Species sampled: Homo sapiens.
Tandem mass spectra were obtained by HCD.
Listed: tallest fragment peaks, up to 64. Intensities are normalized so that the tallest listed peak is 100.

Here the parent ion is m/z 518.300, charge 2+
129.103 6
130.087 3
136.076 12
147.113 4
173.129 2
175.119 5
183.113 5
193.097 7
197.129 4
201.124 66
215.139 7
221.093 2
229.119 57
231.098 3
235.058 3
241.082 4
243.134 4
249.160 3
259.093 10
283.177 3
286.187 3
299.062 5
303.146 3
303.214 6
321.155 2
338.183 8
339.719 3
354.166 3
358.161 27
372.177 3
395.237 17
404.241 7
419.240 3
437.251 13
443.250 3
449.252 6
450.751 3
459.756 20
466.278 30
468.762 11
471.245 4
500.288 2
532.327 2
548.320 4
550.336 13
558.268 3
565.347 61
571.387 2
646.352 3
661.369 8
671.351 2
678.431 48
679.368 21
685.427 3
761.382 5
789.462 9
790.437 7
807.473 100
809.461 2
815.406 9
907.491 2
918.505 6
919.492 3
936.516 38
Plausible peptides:
1. VEEIVYRK	fairly confident
Mods: none
Calculated monoisotopic mass: 1034.5760 Da
Protein: Chromodomain-helicase-DNA-binding protein 1-like (CHD1L, Q86WJ1)
Species: Homo sapiens
Assigned peaks:
147.11 y1
303.21 y2
466.28 y3
565.35 y4
283.18 y4++
678.43 y5
339.72 y5++
807.47 y6
404.24 y6++
936.52 y7
468.76 y7++
229.12 b2
358.16 b3
471.25 b4
129.10 y1-H2O
130.09 y1-NH3
286.19 y2-NH3
449.25 y3-NH3
548.32 y4-NH3
789.46 y6-H2O
395.24 y6-H2O++
918.51 y7-H2O
919.49 y7-NH3
459.76 y7-H2O++
201.12 a2
443.25 a4
215.14 internal EI-CO
231.10 internal EE-CO
241.08 internal EE-H2O
243.13 internal EI
259.09 internal EE
354.17 internal EEI-H2O
372.18 internal EEI
419.24 internal VYR
532.33 internal IVYR
136.08 imm. Y